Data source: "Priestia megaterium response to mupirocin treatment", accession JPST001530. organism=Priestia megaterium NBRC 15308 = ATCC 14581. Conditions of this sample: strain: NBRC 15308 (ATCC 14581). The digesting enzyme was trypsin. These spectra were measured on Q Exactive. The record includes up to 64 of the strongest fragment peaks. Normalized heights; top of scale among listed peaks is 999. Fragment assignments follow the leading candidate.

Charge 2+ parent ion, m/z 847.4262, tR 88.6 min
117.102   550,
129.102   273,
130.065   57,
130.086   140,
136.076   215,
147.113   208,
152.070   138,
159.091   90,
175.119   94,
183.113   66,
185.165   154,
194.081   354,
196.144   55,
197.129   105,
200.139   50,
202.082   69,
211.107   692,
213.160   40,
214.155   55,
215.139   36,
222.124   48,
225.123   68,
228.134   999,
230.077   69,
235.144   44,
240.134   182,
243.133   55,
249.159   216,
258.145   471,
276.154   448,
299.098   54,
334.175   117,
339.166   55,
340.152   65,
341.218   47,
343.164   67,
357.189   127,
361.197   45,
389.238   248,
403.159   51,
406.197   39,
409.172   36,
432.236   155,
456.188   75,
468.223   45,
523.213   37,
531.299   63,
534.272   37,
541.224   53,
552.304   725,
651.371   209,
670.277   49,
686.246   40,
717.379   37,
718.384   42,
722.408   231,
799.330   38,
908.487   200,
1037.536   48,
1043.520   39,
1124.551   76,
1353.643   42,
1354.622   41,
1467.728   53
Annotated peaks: 147.113 = y1+; 276.154 = y2+; 389.238 = y3+; 552.304 = y4+; 651.371 = y5+; 722.408 = y6+; 908.487 = y7+; 1037.536 = y8+; 1353.643 = y11+; 228.134 = b2+; 341.218 = b3+; 129.102 = y1-H2O+; 130.086 = y1-NH3+; 258.145 = y2-H2O+; 211.107 = b2-NH3+; 200.139 = a2+; 202.082 = int. NS; 215.139 = int. IE-CO; 225.123 = int. IE-H2O; 230.077 = int. DN; 243.133 = int. IE; 334.175 = int. AVY; 357.189 = int. WAV; 403.159 = int. SEW; 406.197 = int. YIE; 136.076 = imm Y; 159.091 = imm W
Top candidate: VQLDNSEWAVYIEK
Certainty: 99%
Modified residues: none
Chemical formula: C77H116N18O25
Calculated monoisotopic mass: 1692.8359 Da
Backbone bonds with an ion: 10 of 13
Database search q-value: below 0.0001
Protein: Oligopeptide-binding protein oppA (oppA, A0A0B6AJB9)
Residues: 423-436
Species: Priestia megaterium
Stretches of unproven order: V1-Q2, D4-S6